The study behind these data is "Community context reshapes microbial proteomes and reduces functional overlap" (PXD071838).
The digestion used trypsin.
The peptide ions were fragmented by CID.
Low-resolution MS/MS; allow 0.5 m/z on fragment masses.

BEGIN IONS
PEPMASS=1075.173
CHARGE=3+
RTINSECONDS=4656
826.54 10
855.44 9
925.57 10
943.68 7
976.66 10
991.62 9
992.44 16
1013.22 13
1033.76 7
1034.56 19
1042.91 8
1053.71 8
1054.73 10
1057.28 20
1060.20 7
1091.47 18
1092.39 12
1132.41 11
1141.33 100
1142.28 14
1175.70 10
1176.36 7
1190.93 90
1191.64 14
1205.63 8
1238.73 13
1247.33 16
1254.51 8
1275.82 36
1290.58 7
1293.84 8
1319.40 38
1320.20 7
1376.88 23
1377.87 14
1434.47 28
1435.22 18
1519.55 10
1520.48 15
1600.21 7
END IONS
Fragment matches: 855.44 [y7+] | 925.57 [b10-H2O+] | 943.68 [b10+] | 976.66 [y17++] | 992.44 [y8+] | 1013.22 [y28+++] | 1091.47 [y9+] | 1092.39 [y9+ isotope] | 1141.33 [y20++] | 1176.36 [b23-H2O++] | 1190.93 [y21++] | 1238.73 [y10+ or y22-NH3++] | 1247.33 [y22++] | 1254.51 [b13-H2O+] | 1275.82 [y23++] | 1319.40 [y24++] | 1376.88 [y25++] | 1434.47 [y26++] | 1519.55 [y28++]
Putative IDs:
- SVGIDDSGLVVDDNVNTTLAFVHTYEDGDR: very high
Modifications: none | Elemental formula: C137H211N37O53 | Source protein: Fructokinase (SAMN02745229_01003, A0A1M5WCI5) | Protein positions: 72-101 | Organism: Butyrivibrio fibrisolvens | Observed mass: 3222.497 Da | Order not shown by the fragments: S1-V2, G3-I4, V11-D13, N14-F21, T24-R30